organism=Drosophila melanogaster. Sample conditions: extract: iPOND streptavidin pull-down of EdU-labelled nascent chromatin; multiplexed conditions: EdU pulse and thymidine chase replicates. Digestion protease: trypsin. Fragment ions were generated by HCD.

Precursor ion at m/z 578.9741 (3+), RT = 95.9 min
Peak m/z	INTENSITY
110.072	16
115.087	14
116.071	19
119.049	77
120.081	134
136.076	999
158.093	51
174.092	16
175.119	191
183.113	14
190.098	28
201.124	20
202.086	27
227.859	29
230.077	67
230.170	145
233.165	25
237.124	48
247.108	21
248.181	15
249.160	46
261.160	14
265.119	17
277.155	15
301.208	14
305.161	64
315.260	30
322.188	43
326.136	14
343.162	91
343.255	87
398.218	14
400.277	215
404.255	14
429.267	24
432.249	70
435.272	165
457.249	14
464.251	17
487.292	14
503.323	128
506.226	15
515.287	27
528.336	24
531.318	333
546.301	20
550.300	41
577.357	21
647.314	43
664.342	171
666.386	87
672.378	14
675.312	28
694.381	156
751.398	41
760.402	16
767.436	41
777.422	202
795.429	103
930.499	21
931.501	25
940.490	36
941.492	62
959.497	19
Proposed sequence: (tmt)-LGMYTYLNDLFR
Confidence: very strong, 99%
PTMs: a TMT 6/10/11-plex tag on the N-terminus; Molecular formula: C78[13C]4H124N17[15N]O21S; Theoretical neutral mass: 1733.9014 Da; Error: -0.5 ppm; Matched intensity: 83%; Taxon: Drosophila melanogaster; Order not shown by the fragments: none
Fragment ions:
  120.081 immonium F
  136.076 immonium Y
  158.093 y1-NH3+
  175.119 y1+
  230.077 int(ND)
  230.170 cleaved tag
  233.165 int(LF-CO)
  237.124 int(YT-CO)
  247.108 int(YT-H2O)
  249.160 int(YL-CO)
  261.160 int(LF)
  265.119 int(YT)
  277.155 int(YL)
  305.161 y2-NH3+
  315.260 a1+
  322.188 y2+
  343.162 int(LND)
  343.255 b1+
  400.277 b2+
  435.272 y3+
  503.323 a3+
  506.226 int(YLND)
  531.318 b3+
  550.300 y4+
  647.314 y5-NH3+
  664.342 y5+
  666.386 a4+
  694.381 b4+
  760.402 y6-NH3+
  767.436 a5+
  777.422 y6+
  795.429 b5+
  940.490 y7+